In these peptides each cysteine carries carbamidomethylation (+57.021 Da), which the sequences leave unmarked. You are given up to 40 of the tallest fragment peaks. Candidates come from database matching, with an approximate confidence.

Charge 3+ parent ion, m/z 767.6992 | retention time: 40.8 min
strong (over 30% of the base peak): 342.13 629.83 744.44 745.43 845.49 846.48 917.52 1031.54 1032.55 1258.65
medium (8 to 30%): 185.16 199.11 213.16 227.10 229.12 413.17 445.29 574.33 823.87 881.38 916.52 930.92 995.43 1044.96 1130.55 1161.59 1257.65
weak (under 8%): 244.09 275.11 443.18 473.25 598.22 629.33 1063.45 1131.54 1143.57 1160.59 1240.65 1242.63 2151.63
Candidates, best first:
- VLVEVDEEEAEDVEEQRQR: good, 90%
Elemental formula: C94H153N27O40; Theoretical neutral mass: 2300.0768 Da; Error: -0.5 ppm; Cleavages seen: 5 of 18; Protein's organism: Leishmania mexicana
Explained peaks: a_2 (185.16), b_2 (213.16), y_13^2+ (823.87), y_14^2+ (881.38), y_15^2+ (930.92), y_16^2+ (995.43), y_17^2+ (1044.96)

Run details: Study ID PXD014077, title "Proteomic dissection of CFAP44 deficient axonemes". The sample derives from Leishmania mexicana MHOM/GT/2001/U1103. Sample details: strain: MHOM/GT/2001/U1103 Cas9 T7; material: flagellar skeletons (axonemes) of promastigotes; genotype: parental (Cas9 T7); extract: detergent- and salt-insoluble flagellar skeleton fraction. Proteins were proteolysed with trypsin. Acquisition details: instrument Q Exactive, fragmentation HCD.